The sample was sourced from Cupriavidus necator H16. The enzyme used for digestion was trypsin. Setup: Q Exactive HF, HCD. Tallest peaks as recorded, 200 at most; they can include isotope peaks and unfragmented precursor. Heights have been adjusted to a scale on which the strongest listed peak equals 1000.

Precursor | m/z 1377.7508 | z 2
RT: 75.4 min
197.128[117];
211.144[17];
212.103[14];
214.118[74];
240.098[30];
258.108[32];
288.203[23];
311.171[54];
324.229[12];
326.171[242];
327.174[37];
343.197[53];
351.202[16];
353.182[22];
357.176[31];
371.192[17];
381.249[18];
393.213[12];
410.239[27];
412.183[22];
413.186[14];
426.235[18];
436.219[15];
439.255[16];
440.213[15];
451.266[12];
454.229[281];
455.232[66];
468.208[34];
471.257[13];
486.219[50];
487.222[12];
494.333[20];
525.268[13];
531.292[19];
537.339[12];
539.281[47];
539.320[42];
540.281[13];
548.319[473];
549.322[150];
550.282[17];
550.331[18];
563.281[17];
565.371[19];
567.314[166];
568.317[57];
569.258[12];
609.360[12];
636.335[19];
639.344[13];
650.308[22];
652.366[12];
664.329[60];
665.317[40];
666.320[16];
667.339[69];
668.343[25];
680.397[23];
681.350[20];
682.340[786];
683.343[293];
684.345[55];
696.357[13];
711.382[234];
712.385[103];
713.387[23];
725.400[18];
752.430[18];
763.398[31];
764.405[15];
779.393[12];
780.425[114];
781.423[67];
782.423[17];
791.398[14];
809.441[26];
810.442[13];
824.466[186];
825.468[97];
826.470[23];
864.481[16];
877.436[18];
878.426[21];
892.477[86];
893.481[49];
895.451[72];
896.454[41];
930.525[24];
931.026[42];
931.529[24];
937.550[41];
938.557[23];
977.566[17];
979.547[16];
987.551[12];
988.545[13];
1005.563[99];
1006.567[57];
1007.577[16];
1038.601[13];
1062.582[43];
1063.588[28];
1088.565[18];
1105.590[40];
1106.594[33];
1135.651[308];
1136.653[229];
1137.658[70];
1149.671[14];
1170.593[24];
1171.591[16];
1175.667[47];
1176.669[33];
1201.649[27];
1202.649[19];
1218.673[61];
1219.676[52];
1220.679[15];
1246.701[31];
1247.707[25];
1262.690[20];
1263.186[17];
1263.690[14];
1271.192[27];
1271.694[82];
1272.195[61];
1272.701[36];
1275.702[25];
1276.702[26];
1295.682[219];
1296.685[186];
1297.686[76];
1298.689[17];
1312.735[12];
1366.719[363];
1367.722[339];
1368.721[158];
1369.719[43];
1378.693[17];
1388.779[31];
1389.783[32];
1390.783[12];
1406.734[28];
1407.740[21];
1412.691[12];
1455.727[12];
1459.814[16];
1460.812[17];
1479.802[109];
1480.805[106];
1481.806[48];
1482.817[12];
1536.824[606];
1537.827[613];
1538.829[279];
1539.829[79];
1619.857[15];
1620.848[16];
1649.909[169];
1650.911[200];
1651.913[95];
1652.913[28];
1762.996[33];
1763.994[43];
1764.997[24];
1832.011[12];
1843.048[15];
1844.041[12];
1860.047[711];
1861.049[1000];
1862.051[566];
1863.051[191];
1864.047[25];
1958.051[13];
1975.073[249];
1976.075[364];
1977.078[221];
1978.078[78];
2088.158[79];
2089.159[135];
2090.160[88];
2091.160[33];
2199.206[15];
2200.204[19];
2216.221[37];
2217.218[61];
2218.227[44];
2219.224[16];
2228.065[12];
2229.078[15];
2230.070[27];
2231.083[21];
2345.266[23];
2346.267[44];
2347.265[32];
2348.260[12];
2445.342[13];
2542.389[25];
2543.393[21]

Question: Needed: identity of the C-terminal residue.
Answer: Arginine, written R.

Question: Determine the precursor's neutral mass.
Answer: Neutral mass = 2 × (m/z − 1.00728) = 2753.487 Da.

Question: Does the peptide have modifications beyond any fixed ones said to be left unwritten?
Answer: The answer is yes: carbamidomethylation on C15.

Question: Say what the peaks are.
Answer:
mz,ion
288.203,y2 +LR
451.266,y3 +Y
548.319,y4 +P
711.382,y5 +Y
824.466,y6 +L
937.550,y7 +I
1038.601,y8 +T
1135.651,y9 +P
1295.682,y10 +C[Carbamidomethyl]
1366.719,y11 +A
1479.802,y12 +I
1536.824,y13 +G
1649.909,y14 +L
1762.996,y15 +L
1860.047,y16 +P
930.525,y16++
1975.073,y17 +D
2088.158,y18 +L
2216.221,y19 +Q
2345.266,y20 +E
1271.192,y22++ +PV
214.118,b2 +NV
311.171,b3 +P
410.239,b4 +V
539.281,b5 +E
667.339,b6 +Q
780.425,b7 +L
895.451,b8 +D
1105.590,b10 +PL
1218.673,b11 +L
1275.702,b12 +G
1388.779,b13 +I
1459.814,b14 +A
1619.857,b15 +C[Carbamidomethyl]
531.292,y4-NH3
1958.051,y17-NH3
2199.206,y19-NH3
1262.690,y22-NH3++
393.213,b4-NH3
650.308,b6-NH3
763.398,b7-NH3
877.436,b8-H2O
878.426,b8-NH3
1088.565,b10-NH3
1201.649,b11-NH3
639.344,a6
752.430,a7
1247.707,a12
197.128,internal VP
211.144,internal PL
240.098,internal EQ-H2O
258.108,internal EQ
324.229,internal PLL
326.171,internal PVE
353.182,internal EQL-H2O
357.176,internal VEQ
371.192,internal EQL
381.249,internal PLLG
439.255,internal LDPL
454.229,internal PVEQ
486.219,internal EQLD
494.333,internal PLLGI
565.371,internal PLLGIA
567.314,internal PVEQL
682.340,internal PVEQLD
327.174,internal PVE isotope
455.232,internal PVEQ isotope
487.222,internal EQLD isotope
540.281,b5 isotope
549.322,y4 isotope
550.331,y4 2nd isotope
568.317,internal PVEQL isotope
668.343,b6 isotope
683.343,internal PVEQLD isotope
684.345,internal PVEQLD 2nd isotope
712.385,y5 isotope
713.387,y5 2nd isotope
764.405,b7-NH3 isotope
781.423,b7 isotope
782.423,b7 2nd isotope
825.468,y6 isotope
826.470,y6 2nd isotope
896.454,b8 isotope
931.026,y16++ isotope
931.529,y16++ 2nd isotope
938.557,y7 isotope
1106.594,b10 isotope
1136.653,y9 isotope
1137.658,y9 2nd isotope
1202.649,b11-NH3 isotope
1219.676,b11 isotope
1220.679,b11 2nd isotope
1263.186,y22-NH3++ isotope
1263.690,y22-NH3++ 2nd isotope
1276.702,b12 isotope
1296.685,y10 isotope
1297.686,y10 2nd isotope
1298.689,y10 3rd isotope
1367.722,y11 isotope
1368.721,y11 2nd isotope
1369.719,y11 3rd isotope
1389.783,b13 isotope
1390.783,b13 2nd isotope
1460.812,b14 isotope
1480.805,y12 isotope
1481.806,y12 2nd isotope
1482.817,y12 3rd isotope
1537.827,y13 isotope
1538.829,y13 2nd isotope
1539.829,y13 3rd isotope
1620.848,b15 isotope
1650.911,y14 isotope
1651.913,y14 2nd isotope
1652.913,y14 3rd isotope
1763.994,y15 isotope
1764.997,y15 2nd isotope
1861.049,y16 isotope
1862.051,y16 2nd isotope
1863.051,y16 3rd isotope
1976.075,y17 isotope
1977.078,y17 2nd isotope
1978.078,y17 3rd isotope
2089.159,y18 isotope
2090.160,y18 2nd isotope
2091.160,y18 3rd isotope
2200.204,y19-NH3 isotope
2217.218,y19 isotope
2218.227,y19 2nd isotope
2219.224,y19 3rd isotope
2346.267,y20 isotope
2347.265,y20 2nd isotope
2348.260,y20 3rd isotope

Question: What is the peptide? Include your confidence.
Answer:
1) NVPVEQLDPLLGIAC[Carbamidomethyl]PTILYPYLR: 99%

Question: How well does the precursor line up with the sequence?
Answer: Since the calculated m/z is 1377.7486, the error works out to +1.6 ppm.

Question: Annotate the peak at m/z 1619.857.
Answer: m/z 1619.857: b15, the first 15 residues (NVPVEQLDPLLGIAC), charge 1+.

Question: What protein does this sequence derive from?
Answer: Protein-export protein SecB (secB, Q0KET5), residues 92 to 115.

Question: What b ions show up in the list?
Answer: b2, b3, b4, b5, b6, b7, b8, b10, b11, b12, b13, b14 and b15.